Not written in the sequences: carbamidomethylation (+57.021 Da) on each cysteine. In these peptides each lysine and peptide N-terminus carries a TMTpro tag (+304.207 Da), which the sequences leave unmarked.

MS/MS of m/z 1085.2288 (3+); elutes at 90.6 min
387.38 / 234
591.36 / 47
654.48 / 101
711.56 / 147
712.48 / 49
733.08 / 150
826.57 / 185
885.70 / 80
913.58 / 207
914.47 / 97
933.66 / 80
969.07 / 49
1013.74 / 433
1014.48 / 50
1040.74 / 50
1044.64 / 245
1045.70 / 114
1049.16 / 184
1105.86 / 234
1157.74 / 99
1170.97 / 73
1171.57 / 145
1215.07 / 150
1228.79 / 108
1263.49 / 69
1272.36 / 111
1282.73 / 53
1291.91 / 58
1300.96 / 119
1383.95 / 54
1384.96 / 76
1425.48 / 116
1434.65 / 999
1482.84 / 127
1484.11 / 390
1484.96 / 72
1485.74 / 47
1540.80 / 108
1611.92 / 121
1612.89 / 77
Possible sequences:
- GGATGN[+0.9840]GLFTTTVEGTGQAAIMSDGPAVVLR, 0.85
- anything else, 0.15
PTMs: deamidation on N6
Theoretical neutral mass: 3252.6621 Da
Mass error: +0.8 ppm
Intensity explained: 89%
Backbone bonds with an ion: 16 of 30
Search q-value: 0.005
Observed mass: 3252.665 Da
Matched peaks:
ion	m/z
y3	387.38
b4	591.36
y6	654.48
y7	711.56
y7 isotope	712.48
y8	826.57
b16++	885.70
y9	913.58
y9 isotope	914.47
b8	933.66
b18-H2O++	969.07
b19++	1013.74
y10	1044.64
y10 isotope	1045.70
b20++	1049.16
b21++	1105.86
y11	1157.74
b22++	1171.57
b23++	1215.07
y12	1228.79
b24++	1272.36
b25-H2O++	1291.91
b25++	1300.96
b12	1383.95
b27++	1384.96
b28-H2O++	1425.48
b28++	1434.65
b13	1482.84
b29++	1484.11
b14	1611.92
b14 isotope	1612.89

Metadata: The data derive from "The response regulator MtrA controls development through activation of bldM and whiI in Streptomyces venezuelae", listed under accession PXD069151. Organism: Streptomyces venezuelae. The sample was digested using trypsin. Note that the data were acquired on Orbitrap Eclipse with CID fragmentation. MS2 resolution: low (0.5 m/z tolerance).